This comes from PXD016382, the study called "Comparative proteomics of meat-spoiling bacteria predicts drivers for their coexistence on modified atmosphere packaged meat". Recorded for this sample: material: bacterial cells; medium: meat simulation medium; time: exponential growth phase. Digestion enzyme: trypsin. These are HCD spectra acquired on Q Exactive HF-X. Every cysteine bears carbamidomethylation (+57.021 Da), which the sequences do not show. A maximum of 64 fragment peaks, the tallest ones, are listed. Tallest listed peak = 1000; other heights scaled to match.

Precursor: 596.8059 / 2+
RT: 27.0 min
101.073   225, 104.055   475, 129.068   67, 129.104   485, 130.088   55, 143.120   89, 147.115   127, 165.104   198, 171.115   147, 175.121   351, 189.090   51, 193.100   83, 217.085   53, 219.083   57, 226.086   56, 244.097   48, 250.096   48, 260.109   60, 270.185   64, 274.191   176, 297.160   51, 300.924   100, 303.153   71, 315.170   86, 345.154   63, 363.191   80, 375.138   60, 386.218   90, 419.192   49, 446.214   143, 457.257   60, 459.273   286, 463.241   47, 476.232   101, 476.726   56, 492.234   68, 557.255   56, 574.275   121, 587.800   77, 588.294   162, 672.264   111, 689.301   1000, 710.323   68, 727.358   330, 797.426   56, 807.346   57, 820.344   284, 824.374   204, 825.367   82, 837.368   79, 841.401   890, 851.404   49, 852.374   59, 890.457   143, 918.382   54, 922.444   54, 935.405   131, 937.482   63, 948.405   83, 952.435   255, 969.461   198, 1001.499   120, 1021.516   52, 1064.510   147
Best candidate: no reliable match
Observed mass: 1191.597 Da